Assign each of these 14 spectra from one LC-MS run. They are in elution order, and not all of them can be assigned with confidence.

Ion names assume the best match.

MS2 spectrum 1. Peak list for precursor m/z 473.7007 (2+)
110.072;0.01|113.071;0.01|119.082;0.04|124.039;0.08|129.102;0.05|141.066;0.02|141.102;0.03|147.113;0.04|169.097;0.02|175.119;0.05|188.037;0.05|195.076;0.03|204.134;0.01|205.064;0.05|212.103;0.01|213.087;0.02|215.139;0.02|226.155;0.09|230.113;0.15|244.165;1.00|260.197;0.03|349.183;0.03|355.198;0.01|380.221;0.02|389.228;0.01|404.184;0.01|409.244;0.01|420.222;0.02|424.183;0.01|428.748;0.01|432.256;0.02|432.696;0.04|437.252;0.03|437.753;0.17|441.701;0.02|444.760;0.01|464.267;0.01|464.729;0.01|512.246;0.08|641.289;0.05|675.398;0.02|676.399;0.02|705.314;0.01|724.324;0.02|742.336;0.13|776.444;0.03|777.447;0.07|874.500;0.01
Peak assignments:
b2-CH4SO: 141.066
y1: 175.119
b2: 205.064
y3: 349.183
parent-CH4SO²⁺: 441.701
y4: 512.246
y5: 641.289
y6-H2O: 724.324
y6: 742.336
Plausible peptides:
- GM[+15.9949]TEYSSR [0.90]

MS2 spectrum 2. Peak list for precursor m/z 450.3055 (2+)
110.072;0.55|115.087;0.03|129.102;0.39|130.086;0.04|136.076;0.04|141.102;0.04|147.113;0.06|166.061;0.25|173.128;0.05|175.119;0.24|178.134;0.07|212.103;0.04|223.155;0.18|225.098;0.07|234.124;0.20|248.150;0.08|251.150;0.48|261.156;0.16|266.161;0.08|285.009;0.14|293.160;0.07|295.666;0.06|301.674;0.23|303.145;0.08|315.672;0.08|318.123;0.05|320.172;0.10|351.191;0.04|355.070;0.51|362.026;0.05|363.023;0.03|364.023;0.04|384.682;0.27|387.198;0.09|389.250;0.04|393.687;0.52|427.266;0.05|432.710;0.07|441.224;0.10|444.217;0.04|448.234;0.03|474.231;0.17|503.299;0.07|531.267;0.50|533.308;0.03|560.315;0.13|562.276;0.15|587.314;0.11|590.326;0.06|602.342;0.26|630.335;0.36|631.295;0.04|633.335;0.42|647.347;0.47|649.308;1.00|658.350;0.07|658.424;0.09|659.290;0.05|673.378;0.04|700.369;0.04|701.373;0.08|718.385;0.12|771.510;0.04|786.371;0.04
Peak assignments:
y1-H2O: 129.102
y1-NH3: 130.086
y1: 147.113
y2: 389.250
y5: 658.424
y6: 771.510
Plausible peptides:
- KIGLVK[+114.0429]K [0.75]
- KIGLVKK[+114.0429] [0.15]
The doubt is over which residue is modified.
Likely also present: LHSNLC[+57.0215]R, 2+, precursor 450.23. Ions: y1 175.119, b2 251.150, y3 448.234, y4 562.276, y5 649.308, y6 786.371

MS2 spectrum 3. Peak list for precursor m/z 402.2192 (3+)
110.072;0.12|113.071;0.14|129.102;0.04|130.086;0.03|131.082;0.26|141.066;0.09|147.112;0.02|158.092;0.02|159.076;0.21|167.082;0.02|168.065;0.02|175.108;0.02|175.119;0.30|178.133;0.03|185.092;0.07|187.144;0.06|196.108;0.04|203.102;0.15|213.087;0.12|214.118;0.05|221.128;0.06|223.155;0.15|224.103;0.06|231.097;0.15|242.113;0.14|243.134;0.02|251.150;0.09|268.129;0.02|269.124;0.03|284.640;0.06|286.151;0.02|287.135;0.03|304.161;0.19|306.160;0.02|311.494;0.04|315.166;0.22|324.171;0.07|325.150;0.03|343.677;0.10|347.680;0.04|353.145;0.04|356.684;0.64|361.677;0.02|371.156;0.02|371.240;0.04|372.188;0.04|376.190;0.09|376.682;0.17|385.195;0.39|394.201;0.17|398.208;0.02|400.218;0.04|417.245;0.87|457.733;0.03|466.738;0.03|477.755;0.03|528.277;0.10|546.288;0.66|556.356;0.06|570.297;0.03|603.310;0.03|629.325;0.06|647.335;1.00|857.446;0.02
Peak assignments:
imm. H: 110.072
y1-H2O: 129.102
y1-NH3: 130.086
y1: 147.112
a2: 223.155
b2: 251.150
y9²⁺: 477.755
y5: 570.297
y8: 857.446
Plausible peptides:
- HIPSSIHNATK [0.90]

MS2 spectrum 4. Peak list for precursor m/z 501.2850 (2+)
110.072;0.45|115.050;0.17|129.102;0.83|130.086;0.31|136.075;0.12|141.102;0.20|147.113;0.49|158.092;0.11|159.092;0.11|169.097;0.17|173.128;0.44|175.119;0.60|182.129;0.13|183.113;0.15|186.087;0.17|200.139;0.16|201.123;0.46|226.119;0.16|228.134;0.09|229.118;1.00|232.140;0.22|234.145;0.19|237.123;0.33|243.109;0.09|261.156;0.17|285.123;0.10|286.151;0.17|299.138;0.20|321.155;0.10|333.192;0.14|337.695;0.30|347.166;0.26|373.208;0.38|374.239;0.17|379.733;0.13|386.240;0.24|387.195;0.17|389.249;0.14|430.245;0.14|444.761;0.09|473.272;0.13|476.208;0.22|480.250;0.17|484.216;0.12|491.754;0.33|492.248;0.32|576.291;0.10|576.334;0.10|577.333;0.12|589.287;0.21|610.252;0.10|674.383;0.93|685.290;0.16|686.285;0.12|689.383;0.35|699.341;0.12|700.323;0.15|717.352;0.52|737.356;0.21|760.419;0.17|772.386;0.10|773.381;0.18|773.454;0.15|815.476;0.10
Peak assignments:
y1-H2O: 129.102
y1-NH3: 130.086
y1: 147.113
a2: 201.123
b2: 229.118
y5²⁺: 337.695
y2: 389.249
y3-NH3: 473.272
y4: 577.333
y5: 674.383
y6: 773.454
Plausible peptides:
- VEVPSTK[+114.0429]K [0.99]

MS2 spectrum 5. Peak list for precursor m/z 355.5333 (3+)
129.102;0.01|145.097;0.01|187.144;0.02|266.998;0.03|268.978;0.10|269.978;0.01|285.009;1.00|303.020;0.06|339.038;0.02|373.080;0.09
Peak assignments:
a2: 187.144
Plausible peptides:
- TLGVNNYKR [0.60]

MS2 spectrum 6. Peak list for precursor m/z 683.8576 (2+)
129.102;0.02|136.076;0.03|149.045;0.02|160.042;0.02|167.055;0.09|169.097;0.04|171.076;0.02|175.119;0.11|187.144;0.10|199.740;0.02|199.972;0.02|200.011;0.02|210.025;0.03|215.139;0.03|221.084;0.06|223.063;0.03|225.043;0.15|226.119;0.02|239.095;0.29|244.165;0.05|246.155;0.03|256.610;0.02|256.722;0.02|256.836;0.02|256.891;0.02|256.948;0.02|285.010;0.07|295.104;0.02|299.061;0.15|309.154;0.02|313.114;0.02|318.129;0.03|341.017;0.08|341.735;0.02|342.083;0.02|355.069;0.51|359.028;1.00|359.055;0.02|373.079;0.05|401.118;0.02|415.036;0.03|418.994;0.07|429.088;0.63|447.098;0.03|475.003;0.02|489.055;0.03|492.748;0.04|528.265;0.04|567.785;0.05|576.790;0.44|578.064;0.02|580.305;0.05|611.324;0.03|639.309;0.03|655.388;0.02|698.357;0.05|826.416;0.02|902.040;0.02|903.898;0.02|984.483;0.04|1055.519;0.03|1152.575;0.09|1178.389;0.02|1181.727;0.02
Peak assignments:
y1: 175.119
a2: 187.144
b2: 215.139
internal-PAG: 226.119
y9²⁺: 492.748
y10²⁺: 528.265
y11-H2O²⁺: 567.785
y11²⁺: 576.790
y5: 611.324
y6: 698.357
y7: 826.416
y9: 984.483
y10: 1055.519
y11: 1152.575
Plausible peptides:
- TLPAGTQSHALDR [0.99]

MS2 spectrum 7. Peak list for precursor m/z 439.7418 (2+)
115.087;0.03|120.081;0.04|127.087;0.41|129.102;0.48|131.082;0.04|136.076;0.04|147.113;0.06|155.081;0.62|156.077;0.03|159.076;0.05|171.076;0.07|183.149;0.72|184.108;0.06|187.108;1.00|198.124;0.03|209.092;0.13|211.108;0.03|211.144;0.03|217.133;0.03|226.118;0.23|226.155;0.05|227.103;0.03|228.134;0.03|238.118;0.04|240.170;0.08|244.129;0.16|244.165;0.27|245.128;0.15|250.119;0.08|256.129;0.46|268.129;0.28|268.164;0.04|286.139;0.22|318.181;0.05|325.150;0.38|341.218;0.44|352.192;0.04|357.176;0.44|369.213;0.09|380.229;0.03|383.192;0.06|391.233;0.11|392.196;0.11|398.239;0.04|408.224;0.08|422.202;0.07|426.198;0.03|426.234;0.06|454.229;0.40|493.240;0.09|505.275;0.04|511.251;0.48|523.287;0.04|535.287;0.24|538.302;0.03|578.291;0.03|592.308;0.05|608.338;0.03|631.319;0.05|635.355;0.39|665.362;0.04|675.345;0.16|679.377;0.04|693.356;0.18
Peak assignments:
imm. F: 120.081
y1-H2O: 129.102
y1: 147.113
b2-H2O: 226.118
y2-H2O: 226.155
b2-NH3: 227.103
b2: 244.129
y2: 244.165
y5²⁺: 318.181
y3: 391.233
y4: 538.302
y5: 635.355
Plausible peptides:
- DKPFFPK [0.90]

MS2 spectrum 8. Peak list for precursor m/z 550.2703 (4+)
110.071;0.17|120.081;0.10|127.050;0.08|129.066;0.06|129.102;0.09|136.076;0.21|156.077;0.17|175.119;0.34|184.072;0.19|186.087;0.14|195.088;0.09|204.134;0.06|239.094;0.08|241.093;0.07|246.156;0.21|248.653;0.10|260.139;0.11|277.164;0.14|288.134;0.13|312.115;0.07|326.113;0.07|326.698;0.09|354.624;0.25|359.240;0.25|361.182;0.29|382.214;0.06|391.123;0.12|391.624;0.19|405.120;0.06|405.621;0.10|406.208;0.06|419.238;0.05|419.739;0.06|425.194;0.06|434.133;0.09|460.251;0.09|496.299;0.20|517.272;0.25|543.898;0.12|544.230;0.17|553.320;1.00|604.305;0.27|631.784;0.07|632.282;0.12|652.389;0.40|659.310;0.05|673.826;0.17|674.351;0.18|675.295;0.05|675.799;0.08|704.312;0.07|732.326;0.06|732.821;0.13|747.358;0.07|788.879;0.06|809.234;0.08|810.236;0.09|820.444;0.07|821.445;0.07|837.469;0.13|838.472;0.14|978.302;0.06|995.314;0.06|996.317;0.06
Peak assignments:
imm. H: 110.071
imm. F: 120.081
y1: 175.119
y3: 361.182
y4: 460.251
y5: 517.272
y6: 604.305
b12²⁺: 673.826
b13²⁺: 747.358
b14-H2O²⁺: 788.879
Plausible peptides:
- LSGK[+114.0429]HETGHIGDFTSGVADR [0.90]

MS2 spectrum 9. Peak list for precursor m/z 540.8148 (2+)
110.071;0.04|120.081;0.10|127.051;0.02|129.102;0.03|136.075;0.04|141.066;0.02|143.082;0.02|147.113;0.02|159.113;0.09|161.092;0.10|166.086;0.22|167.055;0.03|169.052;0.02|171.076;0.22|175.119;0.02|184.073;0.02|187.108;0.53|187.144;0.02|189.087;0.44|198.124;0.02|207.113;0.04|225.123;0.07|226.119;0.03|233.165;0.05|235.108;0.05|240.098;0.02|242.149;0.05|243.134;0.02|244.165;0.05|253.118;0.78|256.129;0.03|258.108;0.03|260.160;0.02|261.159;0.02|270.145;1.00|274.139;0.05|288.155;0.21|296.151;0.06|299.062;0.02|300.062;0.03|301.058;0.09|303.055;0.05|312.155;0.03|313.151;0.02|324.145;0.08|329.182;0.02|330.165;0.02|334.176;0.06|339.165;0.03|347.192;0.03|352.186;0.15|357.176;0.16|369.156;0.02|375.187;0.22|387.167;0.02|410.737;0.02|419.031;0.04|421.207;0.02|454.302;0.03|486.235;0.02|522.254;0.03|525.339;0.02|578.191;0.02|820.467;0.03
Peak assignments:
imm. H: 110.071
imm. F: 120.081
y1-H2O: 129.102
y1: 147.113
a2: 233.165
y2: 244.165
b2: 261.159
y8²⁺: 410.737
y4: 454.302
y5: 525.339
y8: 820.467
Plausible peptides:
- FLSAHAPLPK [0.90]

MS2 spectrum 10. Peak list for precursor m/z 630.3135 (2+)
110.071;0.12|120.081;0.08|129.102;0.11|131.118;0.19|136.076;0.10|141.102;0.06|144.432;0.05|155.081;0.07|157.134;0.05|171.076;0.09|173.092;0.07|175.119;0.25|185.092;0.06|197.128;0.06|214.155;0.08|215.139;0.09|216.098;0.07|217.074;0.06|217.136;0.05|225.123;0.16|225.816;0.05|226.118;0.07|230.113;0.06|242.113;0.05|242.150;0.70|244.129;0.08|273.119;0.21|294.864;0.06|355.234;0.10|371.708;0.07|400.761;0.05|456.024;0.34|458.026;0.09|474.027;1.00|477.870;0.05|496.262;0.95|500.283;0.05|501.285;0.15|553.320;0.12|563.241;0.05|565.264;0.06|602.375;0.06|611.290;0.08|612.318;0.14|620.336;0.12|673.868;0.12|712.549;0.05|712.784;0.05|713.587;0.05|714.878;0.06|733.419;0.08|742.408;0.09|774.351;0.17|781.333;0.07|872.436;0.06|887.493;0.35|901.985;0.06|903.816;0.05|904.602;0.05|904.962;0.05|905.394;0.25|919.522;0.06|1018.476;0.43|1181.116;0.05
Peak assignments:
imm. H: 110.071
imm. Y: 136.076
y1: 175.119
a2: 214.155
b2-NH3: 225.123
b2: 242.150
b3: 355.234
y4: 496.262
y9-NH3²⁺: 565.264
y5: 611.290
y6: 774.351
y7: 905.394
y8: 1018.476
Plausible peptides:
- IQIMYDPHSR [0.99]

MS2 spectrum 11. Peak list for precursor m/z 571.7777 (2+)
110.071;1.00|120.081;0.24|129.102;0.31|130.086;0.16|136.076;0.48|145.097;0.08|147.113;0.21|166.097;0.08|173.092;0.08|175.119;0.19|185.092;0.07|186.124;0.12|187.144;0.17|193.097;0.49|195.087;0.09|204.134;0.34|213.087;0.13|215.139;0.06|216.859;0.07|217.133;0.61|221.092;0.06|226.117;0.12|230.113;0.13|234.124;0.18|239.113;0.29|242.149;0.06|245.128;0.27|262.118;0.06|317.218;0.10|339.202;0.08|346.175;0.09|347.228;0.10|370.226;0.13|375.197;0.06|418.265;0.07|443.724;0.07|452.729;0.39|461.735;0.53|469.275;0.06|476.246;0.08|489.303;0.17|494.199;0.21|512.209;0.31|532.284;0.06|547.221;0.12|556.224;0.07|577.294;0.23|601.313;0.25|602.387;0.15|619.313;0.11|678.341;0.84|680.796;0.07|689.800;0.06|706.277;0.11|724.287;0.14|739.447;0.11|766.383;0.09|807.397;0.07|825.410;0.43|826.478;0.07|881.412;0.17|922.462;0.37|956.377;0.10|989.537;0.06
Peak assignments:
imm. F: 120.081
imm. Y: 136.076
y1: 175.119
a2: 193.097
b2: 221.092
internal-PFT: 346.175
y3: 375.197
y8-H2O²⁺: 452.729
y8²⁺: 461.735
y4: 476.246
y5: 577.294
y6: 678.341
y7-H2O: 807.397
y7: 825.410
y8: 922.462
Plausible peptides:
- GYPFTTTAER [0.99]

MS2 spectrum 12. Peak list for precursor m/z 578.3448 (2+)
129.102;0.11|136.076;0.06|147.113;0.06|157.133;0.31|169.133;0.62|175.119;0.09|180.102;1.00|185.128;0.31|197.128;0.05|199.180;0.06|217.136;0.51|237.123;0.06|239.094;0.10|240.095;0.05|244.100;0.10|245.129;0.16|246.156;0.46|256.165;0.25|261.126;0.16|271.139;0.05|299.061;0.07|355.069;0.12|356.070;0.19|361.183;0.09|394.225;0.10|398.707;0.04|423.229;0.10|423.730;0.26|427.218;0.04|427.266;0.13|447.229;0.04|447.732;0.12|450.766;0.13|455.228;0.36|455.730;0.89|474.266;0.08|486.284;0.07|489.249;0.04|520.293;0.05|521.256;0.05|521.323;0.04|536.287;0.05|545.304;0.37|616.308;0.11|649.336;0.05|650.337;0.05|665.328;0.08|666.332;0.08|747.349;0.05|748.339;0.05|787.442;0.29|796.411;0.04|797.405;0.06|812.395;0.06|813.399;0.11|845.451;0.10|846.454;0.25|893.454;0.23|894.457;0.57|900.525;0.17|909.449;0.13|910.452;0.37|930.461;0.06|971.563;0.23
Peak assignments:
a2: 157.133
y1: 175.119
b2: 185.128
y2: 246.156
b3: 256.165
y3: 361.183
y6²⁺: 394.225
internal-ALK[+114.0429]: 427.266
y7²⁺: 450.766
y4: 474.266
y8²⁺: 486.284
y5: 545.304
y6: 787.442
y7: 900.525
y8: 971.563
Plausible peptides:
- ALALK[+114.0429]ALDAR [0.99]

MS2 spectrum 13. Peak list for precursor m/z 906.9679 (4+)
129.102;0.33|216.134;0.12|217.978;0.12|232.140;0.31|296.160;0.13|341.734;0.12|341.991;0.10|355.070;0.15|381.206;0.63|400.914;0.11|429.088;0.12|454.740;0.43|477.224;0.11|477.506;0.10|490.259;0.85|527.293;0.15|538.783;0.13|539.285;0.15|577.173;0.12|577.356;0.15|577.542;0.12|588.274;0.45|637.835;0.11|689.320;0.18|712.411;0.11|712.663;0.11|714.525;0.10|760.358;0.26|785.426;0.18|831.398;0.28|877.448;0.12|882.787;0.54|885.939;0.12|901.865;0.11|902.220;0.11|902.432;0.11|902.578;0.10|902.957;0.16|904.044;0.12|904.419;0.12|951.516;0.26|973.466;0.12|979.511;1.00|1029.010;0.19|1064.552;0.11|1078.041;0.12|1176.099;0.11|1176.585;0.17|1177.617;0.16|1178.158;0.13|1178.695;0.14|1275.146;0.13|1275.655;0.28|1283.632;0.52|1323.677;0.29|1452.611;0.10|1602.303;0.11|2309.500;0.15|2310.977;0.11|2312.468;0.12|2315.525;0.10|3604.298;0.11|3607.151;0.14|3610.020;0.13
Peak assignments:
internal-SK: 216.134
y2: 232.140
internal-PPT: 296.160
b7²⁺: 381.206
b8²⁺: 454.740
b9²⁺: 490.259
b5: 527.293
b10²⁺: 538.783
b10²⁺ 13C: 539.285
y6: 588.274
b12²⁺: 637.835
y7: 689.320
y8: 760.358
b15²⁺: 785.426
y9: 831.398
y29³⁺: 882.787
y10: 902.432
a9: 951.516
y11: 973.466
b9: 979.511
y24²⁺: 1078.041
y26²⁺: 1176.099
y28²⁺: 1275.146
y28²⁺ 13C: 1275.655
y15: 1283.632
y29²⁺: 1323.677
Plausible peptides:
- RTPTAPHFAPPTPVVASQAEASKPAAAAAAATPSGDGR [0.90]

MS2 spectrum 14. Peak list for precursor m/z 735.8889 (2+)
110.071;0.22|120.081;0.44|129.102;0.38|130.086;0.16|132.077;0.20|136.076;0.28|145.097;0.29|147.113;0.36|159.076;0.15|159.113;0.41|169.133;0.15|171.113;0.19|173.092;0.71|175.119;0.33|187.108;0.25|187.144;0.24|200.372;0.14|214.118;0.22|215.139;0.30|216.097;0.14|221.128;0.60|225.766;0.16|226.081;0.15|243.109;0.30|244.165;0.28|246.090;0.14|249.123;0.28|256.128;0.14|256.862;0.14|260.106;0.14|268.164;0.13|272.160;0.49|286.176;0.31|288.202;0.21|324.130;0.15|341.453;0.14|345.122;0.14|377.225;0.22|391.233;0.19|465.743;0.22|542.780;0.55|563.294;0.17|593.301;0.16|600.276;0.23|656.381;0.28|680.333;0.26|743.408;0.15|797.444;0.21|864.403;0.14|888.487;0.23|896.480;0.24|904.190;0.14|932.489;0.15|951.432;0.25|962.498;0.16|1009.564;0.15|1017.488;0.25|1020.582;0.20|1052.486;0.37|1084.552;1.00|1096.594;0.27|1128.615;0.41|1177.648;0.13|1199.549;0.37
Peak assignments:
imm. H: 110.071
imm. F: 120.081
a2: 145.097
b2: 173.092
y1: 175.119
internal-TPG: 256.128
b3-H2O: 268.164
b3: 286.176
y8²⁺: 465.743
y10²⁺: 542.780
y11²⁺: 593.301
y6: 680.333
y10: 1084.552
Plausible peptides:
- TALTPGHITEAFGR [0.90]

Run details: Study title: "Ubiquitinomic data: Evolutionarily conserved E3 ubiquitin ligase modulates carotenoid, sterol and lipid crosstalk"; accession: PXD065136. The sample material stems from Phaffia rhodozyma. Recorded for this sample: strain: CBS 6938; material: cells; time: 12 h culture; extract: K-ε-GG ubiquitin remnant peptide enrichment. Digest: trypsin. Measured on Q Exactive HF-X (HCD).